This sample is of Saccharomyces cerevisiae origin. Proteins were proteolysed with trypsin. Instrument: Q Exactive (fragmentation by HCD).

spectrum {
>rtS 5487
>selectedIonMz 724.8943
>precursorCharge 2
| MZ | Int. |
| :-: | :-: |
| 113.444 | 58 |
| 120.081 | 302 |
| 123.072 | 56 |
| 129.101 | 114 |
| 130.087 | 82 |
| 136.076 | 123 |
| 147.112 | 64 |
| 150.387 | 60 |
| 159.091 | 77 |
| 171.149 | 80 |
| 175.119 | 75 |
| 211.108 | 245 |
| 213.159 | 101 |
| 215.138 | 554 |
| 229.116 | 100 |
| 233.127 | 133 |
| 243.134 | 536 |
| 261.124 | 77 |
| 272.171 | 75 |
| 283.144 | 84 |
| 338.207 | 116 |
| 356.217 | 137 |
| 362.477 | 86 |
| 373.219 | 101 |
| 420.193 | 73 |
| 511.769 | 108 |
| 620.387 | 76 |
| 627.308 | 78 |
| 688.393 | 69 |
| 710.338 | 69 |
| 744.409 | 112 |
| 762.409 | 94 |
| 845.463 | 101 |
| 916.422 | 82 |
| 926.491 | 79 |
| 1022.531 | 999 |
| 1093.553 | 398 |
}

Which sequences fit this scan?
{"EIIAPYFLETPR": "99%"}

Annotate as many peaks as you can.
y1+ 175.119; y2+ 272.171; y3+ 373.219; y6+ 762.409; y8+ 1022.531; y8++ 511.769; y9+ 1093.553; b2+ 243.134; b3+ 356.217; y6-H2O+ 744.409; b3-H2O+ 338.207; a2+ 215.138; int PY-CO 233.127; int PY 261.124; imm F 120.081; imm Y 136.076